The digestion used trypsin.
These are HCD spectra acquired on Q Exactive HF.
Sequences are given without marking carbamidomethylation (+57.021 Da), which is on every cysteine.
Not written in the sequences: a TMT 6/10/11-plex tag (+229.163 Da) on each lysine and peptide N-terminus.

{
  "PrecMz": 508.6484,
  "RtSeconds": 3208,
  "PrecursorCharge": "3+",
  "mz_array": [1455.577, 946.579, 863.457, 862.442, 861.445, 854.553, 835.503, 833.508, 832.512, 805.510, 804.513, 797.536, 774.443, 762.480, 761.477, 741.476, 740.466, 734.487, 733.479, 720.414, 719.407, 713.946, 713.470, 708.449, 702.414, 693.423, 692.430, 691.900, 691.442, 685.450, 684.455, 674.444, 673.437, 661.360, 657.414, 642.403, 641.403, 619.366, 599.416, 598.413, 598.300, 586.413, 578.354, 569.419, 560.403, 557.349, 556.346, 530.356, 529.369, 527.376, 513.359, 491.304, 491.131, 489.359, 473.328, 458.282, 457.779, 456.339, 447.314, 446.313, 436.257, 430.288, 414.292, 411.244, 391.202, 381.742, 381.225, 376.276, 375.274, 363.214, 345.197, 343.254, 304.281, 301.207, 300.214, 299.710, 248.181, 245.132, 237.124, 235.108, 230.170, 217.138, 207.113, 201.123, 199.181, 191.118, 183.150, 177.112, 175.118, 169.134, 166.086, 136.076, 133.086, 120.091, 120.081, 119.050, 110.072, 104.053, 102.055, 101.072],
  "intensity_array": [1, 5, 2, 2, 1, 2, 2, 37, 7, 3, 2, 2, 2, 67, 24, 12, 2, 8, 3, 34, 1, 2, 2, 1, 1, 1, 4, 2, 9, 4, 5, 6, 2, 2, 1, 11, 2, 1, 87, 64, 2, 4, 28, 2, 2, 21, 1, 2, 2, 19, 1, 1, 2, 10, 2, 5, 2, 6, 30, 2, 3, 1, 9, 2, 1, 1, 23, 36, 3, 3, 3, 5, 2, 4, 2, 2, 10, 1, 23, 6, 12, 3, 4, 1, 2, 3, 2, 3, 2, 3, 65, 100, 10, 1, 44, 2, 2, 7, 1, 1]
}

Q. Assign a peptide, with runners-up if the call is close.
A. DLVYILMAK (99%)

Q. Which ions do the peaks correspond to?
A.
ion	m/z
M immonium	104.053
Y immonium	136.076
tag ion	230.170
b1	345.197
y1	376.276
a2	430.288
y2	447.314
b2	458.282
b3	557.349
y3	578.354
y4	691.442
b4	720.414
b6	946.579

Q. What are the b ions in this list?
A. b1, b2, b3, b4 and b6.